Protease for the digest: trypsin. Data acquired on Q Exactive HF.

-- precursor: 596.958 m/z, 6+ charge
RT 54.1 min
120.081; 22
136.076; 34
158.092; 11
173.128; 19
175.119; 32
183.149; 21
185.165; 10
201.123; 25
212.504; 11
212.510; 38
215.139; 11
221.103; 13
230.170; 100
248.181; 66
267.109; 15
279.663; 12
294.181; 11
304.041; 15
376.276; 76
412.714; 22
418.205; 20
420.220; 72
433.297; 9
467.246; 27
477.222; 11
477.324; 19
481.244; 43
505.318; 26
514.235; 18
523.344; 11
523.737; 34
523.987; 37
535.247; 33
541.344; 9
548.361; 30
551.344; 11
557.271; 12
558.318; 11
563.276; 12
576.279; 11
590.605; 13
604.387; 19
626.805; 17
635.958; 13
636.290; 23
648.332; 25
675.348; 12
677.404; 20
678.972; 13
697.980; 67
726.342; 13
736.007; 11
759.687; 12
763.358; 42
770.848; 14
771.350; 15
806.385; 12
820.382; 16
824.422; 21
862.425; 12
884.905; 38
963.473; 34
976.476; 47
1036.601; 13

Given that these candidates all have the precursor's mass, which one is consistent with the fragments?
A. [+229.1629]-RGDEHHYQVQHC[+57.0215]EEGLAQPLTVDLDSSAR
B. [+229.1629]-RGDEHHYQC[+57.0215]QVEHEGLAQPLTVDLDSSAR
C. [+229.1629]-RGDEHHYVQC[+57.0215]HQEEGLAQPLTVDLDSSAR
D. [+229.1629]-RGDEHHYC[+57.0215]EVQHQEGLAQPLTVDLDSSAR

Option B, [+229.1629]-RGDEHHYQC[+57.0215]QVEHEGLAQPLTVDLDSSAR. Series b and y, matched ions: 17 for A, 21 for B, 15 for C and 15 for D.

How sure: 0.99
Fragment matches: cleaved tag = 230.170, y4 = 420.220, b15+++ = 697.980, b6++ = 481.244, y7 = 763.358, b12++ = 884.905, y9 = 963.473, imm Y = 136.076, y5 = 535.247, y1 = 175.119, y6 = 648.332, internal TV = 201.123, b13+++ isotope = 636.290, b5++ = 412.714, b5 = 824.422, b8+++ = 418.205, internal TV-CO = 173.128, b10+++ = 514.235, b8++ = 626.805, b11++ = 820.382, b10++ isotope = 771.350, internal EH = 267.109, b10++ = 770.848, b13+++ = 635.958, b14+++ = 678.972, y8 = 862.425, b3++ = 279.663, b3 = 558.318, y1-NH3 = 158.092, internal LT = 215.139